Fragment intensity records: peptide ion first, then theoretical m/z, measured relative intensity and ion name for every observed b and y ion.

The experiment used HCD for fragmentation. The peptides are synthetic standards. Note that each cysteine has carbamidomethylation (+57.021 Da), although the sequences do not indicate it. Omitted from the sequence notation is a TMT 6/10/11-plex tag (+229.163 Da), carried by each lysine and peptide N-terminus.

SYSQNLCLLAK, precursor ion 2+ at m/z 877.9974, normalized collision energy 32
317.202 49 b1
376.276 100 y1
447.313 89 y2
480.266 41 b2
560.397 59 y3
567.298 31 b3
673.481 36 y4
695.356 39 b4
719.900 2 y10^2+
809.399 59 b5
833.512 55 y5
922.483 47 b6
946.596 23 y6
1060.639 27 y7
1082.514 52 b7
1188.697 12 y8
1195.598 44 b8
1275.729 22 y9
1308.682 39 b9
1379.719 24 b10
1438.793 12 y10

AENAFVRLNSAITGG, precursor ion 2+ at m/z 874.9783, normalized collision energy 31
133.061 2 y2
234.108 19 y3
301.207 30 b1
347.193 3 y4
430.250 28 b2
509.288 13 b7^2+
544.293 14 b3
565.830 4 b8^2+
615.330 15 b4
622.851 11 b9^2+
666.367 17 b10^2+
701.886 76 b11^2+
758.428 100 b12^2+
762.398 24 b5
808.952 72 b13^2+
837.462 32 b14^2+
861.467 20 b6
888.490 8 y9
987.558 5 y10
1134.627 11 y11
1205.664 8 y12
1319.707 17 y13
1331.727 3 b10
1402.764 3 b11
1448.749 11 y14
1515.848 4 b12

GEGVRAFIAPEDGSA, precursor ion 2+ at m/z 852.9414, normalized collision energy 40
177.087 13 y2
287.192 8 b1
416.234 18 b2
473.256 13 b3
473.769 30 b7^2+
530.311 29 b8^2+
565.830 32 b9^2+
572.324 15 b4
575.231 28 y6
614.356 13 b10^2+
646.268 10 y7
678.877 19 b11^2+
728.425 13 b5
736.391 100 b12^2+
764.901 18 b13^2+
808.418 9 b14^2+
946.531 13 b7
1059.615 16 b8
1130.652 23 b9
1289.648 6 y13

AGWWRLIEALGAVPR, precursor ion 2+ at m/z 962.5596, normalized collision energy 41
175.119 44 y1
272.172 65 y2
301.207 26 b1
358.229 21 b2
371.240 8 y3
499.299 10 y5
544.308 23 b3
612.383 6 y6
621.353 23 b8^2+
656.872 22 b9^2+
683.420 35 y7
713.414 16 b10^2+
730.387 13 b4
741.925 100 b11^2+
777.443 58 b12^2+
812.462 15 y8
826.977 12 b13^2+
925.547 12 y9
1038.631 23 y10
1241.699 11 b8

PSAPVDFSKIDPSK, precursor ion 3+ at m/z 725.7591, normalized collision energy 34
376.276 12 y1
414.255 10 b2
463.308 4 y2
485.292 18 b3
560.361 100 y3
573.368 3 y6^2+
582.345 1 b4
616.884 2 y7^2+
675.387 9 y4
681.413 5 b5
690.419 22 y8^2+
694.403 19 b9^2+
747.932 2 y9^2+
750.945 8 b10^2+
788.472 3 y5
796.440 17 b6
808.458 74 b11^2+
845.993 11 y11^2+
881.511 3 y12^2+
925.027 1 y13^2+
943.509 2 b7
1030.541 1 b8

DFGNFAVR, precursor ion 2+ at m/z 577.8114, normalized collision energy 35
175.119 89 y1
274.187 4 y2
345.197 36 b1
492.266 9 b2
549.287 8 b3
606.336 2 y5
663.330 71 b4
810.426 100 y7
881.435 58 b6
980.504 19 b7

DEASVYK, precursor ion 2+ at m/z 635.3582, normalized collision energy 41
345.197 54 b1
376.276 69 y1
474.240 54 b2
539.339 61 y2
545.277 43 b3
632.309 100 b4
638.407 18 y3
725.440 36 y4
731.377 50 b5
796.477 27 y5
894.441 33 b6
925.519 25 y6

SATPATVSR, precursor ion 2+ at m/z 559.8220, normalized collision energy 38
175.119 100 y1
317.202 31 b1
388.239 20 b2
489.287 75 b3
630.357 55 y6
657.377 39 b5
731.405 18 y7
758.425 64 b6
802.442 16 y8
857.493 26 b7

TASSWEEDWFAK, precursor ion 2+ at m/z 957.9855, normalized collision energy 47
331.218 100 b1
376.276 59 y1
402.255 72 b2
447.313 42 y2
489.287 67 b3
576.319 57 b4
594.381 20 y3
762.398 16 b5
780.461 17 y4
891.441 18 b6
1020.484 7 b7
1135.510 29 b8

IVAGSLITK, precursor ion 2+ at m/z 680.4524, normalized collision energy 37
343.254 100 b1
376.276 43 y1
442.323 69 b2
477.323 58 y2
513.360 34 b3
570.381 18 b4
590.407 34 y3
657.413 33 b5
703.492 17 y4
770.497 41 b6
790.524 15 y5
847.545 47 y6
883.581 31 b7
918.582 65 y7
984.629 11 b8
1017.651 71 y8

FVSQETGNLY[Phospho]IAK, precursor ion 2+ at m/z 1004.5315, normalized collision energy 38
376.276 82 y1
377.239 100 b1
447.313 68 y2
476.307 61 b2
560.397 34 y3
563.339 34 b3
691.398 26 b4
803.427 22 y4
820.440 35 b5
916.511 15 y5
921.488 15 b6
978.509 12 b7
1030.554 5 y6
1087.575 14 y7
1092.552 29 b8
1188.623 16 y8
1205.636 15 b9
1448.666 8 b10
1532.756 9 y11
1632.787 6 b12

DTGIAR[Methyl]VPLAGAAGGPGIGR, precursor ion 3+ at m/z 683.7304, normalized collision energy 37
175.119 35 y1
232.140 9 y2
250.153 2 y5^2+
307.174 2 y7^2+
345.197 35 b1
402.246 2 y4
406.722 3 y10^2+
429.256 53 b6^2+
446.245 8 b2
478.790 11 b7^2+
498.783 2 y12^2+
499.299 15 y5
503.266 17 b3
527.316 3 b8^2+
547.309 23 y13^2+
556.320 10 y6
583.858 10 b9^2+
596.844 4 y14^2+
613.342 24 y7
616.350 36 b4
619.377 8 b10^2+
647.888 18 b11^2+
681.902 2 y15^2+
683.406 90 b12^2+
687.387 29 b5
717.420 5 y16^2+
718.925 20 b13^2+
747.435 22 b14^2+
755.416 10 y9
773.962 3 y17^2+
775.946 63 b15^2+
802.473 17 y18^2+
812.437 37 y10
824.473 2 b16^2+
852.983 100 b17^2+
883.474 39 y11
909.525 5 b18^2+
938.036 12 b19^2+
996.559 12 y12
1093.611 69 y13
1192.680 11 y14
1365.805 1 b12
1550.885 2 b15